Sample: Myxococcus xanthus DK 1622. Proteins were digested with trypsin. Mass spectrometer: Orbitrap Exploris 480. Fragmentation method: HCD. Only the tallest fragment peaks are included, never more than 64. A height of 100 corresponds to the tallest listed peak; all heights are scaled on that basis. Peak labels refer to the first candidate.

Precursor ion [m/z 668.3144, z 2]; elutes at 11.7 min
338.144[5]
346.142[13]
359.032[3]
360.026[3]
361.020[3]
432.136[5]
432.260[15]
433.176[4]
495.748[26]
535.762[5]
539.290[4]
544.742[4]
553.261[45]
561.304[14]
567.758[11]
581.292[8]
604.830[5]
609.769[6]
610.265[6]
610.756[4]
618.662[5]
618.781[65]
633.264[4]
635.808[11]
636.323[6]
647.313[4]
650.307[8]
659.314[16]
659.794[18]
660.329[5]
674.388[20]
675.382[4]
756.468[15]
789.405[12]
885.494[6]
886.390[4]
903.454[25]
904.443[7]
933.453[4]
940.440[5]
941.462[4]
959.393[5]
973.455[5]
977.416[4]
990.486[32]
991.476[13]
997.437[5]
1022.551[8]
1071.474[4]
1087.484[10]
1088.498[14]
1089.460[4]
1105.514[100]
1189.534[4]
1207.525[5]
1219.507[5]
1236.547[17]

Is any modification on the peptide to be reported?
No reportable modification.

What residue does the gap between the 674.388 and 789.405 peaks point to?
It works out to 115.017, which fits aspartate (D) (residue mass 115.027).

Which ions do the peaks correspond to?
432.260 is y3, 561.304 is y4, 674.388 is y5, 789.405 is y6, 903.454 is y7, 990.486 is y8, 495.748 is y8++, 1105.514 is y9, 553.261 is y9++, 1236.547 is y10, 618.781 is y10++, 346.142 is b3, 433.176 is b4, 1189.534 is b10, 973.455 is y8-NH3, 1087.484 is y9-H2O, 1088.498 is y9-NH3, 544.742 is y9-NH3++, 1219.507 is y10-NH3, 609.769 is y10-H2O++, 610.265 is y10-NH3++, 659.314 is prec-H2O++, 659.794 is prec-NH3++, 432.136 is int(DSND)

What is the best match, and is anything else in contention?
VMDSNDLEREK
P(correct): 85%
Could also be: VMDSNDLEKER, 15%
Another sequence also explains some of the peaks.

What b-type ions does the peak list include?
b3, b4 and b10.

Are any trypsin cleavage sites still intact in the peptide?
Cleavage was missed after R9, for a total of 1.